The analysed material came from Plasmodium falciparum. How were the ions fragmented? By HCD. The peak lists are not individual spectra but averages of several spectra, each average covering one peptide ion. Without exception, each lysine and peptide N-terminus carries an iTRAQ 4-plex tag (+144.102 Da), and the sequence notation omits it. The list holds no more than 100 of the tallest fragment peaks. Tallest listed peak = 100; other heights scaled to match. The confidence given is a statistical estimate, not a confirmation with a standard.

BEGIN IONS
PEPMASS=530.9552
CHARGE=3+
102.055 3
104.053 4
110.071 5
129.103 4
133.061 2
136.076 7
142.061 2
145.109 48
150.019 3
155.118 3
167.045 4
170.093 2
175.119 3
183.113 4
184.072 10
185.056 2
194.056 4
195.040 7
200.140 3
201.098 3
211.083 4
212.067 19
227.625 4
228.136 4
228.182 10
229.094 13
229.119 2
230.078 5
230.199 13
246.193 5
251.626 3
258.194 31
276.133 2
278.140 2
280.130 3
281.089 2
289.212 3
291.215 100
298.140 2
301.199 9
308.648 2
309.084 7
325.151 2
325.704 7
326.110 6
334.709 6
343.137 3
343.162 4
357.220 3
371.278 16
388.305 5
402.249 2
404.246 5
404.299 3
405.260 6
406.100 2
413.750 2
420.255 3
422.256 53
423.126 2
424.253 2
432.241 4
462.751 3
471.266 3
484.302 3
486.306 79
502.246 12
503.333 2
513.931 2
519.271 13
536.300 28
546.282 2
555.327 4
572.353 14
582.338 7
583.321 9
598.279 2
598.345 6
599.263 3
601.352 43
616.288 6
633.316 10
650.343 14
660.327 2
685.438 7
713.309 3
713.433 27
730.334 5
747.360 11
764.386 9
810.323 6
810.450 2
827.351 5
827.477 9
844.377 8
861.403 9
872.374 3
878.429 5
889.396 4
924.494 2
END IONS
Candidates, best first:
1) ILDNINNNNMK | near certain, 99%
Modified residues: only the fixed ones
Calculated mass: 1589.8439 Da
Matched intensity: 62%
Bond coverage: 9 of 10
Order taken from the database: N4-I5
Interpreted peaks:
ion	m/z
imm M	104.053
tag ion	145.109
internal-NI-CO	200.140
internal-NN-CO	201.098
internal-NI	228.136
internal-NN	229.094
internal-LD	229.119
internal-DN	230.078
a1	230.199
b1	258.194
y1	291.215
internal-NNN	343.137
internal-LDN	343.162
b2	371.278
y2-H2O	404.246
y2	422.256
b3	486.306
y3-NH3	519.271
y3	536.300
b4-H2O	582.338
b4-NH3	583.321
y4-NH3	633.316
y4	650.343
a5	685.438
b5	713.433
y5-NH3	747.360
y5	764.386
b6-NH3	810.450
b6	827.477
y6-NH3	861.403
y6	878.429
b7-NH3	924.494